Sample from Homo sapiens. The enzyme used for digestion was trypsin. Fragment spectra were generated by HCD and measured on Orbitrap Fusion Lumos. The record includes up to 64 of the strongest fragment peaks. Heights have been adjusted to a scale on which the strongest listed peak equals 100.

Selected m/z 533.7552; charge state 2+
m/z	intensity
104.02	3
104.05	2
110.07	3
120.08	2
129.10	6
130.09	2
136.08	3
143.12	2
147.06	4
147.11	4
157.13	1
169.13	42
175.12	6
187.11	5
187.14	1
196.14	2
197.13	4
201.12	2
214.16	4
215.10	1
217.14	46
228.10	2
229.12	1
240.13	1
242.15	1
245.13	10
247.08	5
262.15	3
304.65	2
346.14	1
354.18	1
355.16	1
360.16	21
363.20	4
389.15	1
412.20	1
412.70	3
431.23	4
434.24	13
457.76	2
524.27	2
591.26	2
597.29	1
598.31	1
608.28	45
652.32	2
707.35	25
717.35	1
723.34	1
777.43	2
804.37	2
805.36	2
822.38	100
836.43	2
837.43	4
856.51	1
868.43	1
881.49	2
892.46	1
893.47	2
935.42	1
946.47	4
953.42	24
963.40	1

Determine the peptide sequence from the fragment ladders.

Precursor m/z 533.7552, charge 2+, neutral mass 1065.496 Da.

y series, reading in from the C-terminus, initial value water plus a proton (19.018):
y1 175.12: +156.10 = R
y2 262.15: +87.03 = S
y3 363.20: +101.05 = T
y4 434.24: +71.04 = A
y? 608.28: +174.04 = an open gap
y? 707.35: +99.07 = V
y? 822.38: +115.03 = D
y? 953.42: +131.04 = M
Last y -> MH+ (whole peptide): 113.08 = L/I

b ions, from the N-terminus, starting at a proton (1.007):
b2 245.13: +244.12 = a gap that may be F + P, or L/I + M (this step gives no order)
b3 360.16: +115.03 = D
b? 805.36: +445.20 = an open gap
Subtracting water and the last b ion from MH+: 243.13 = a gap that may be D + K, or R + S (this step gives no order)

What the steps support is LMDV(174.04 Da)ATSR; they leave the rest open. L stands for leucine or isoleucine, which have the same mass.

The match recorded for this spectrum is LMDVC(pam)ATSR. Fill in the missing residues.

174.04 Da is C(pam), whose residues add up to 174.046.
Calculated mass 1065.495 Da; observed 1065.496 Da.

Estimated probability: 90%
Marked peaks:
* 104.05 = M immonium
* 175.12 = y1
* 187.11 = internal DV-CO
* 215.10 = internal DV
* 217.14 = a2
* 245.13 = b2
* 247.08 = internal MD
* 262.15 = y2
* 304.65 = y5++
* 346.14 = internal MDV
* 354.18 = y6++
* 360.16 = b3
* 363.20 = y3
* 389.15 = internal DVC(pam)
* 434.24 = y4
* 591.26 = y5-NH3
* 608.28 = y5
* 707.35 = y6
* 804.37 = y7-H2O
* 805.36 = b7
* 822.38 = y7
* 935.42 = y8-H2O
* 953.42 = y8